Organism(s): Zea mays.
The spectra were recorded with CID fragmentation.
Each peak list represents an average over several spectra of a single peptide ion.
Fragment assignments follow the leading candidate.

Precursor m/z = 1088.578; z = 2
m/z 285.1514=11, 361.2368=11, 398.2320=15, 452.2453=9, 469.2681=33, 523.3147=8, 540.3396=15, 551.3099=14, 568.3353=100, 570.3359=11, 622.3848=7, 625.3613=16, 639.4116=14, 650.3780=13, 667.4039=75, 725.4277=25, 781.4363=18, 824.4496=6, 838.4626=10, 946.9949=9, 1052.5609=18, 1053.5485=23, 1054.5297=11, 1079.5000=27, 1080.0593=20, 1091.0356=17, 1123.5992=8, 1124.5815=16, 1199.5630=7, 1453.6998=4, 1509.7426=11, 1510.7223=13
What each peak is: b3 285.1514, y3 361.2368, b4 398.2320, b5-NH3 452.2453, b5 469.2681, a6 540.3396, b6-NH3 551.3099, b6 568.3353, a7 639.4116, b7-NH3 650.3780, b7 667.4039, b9 781.4363, b10 838.4626, b12 1052.5609, y9 1053.5485, parent-NH3(2+) 1080.0593, b13 1123.5992, y10 1124.5815, y15 1509.7426, y15+i 1510.7223
First choice: GQVLAVVGGGDVATEEAVYLTK (0.90)
Modifications: none
Calculated monoisotopic mass: 2175.1423 Da
Matched intensity: 75%
Bonds covered: 10 of 21
Stretches of unproven order: G1-V3, D11-V12, T14-Y19, L20-K22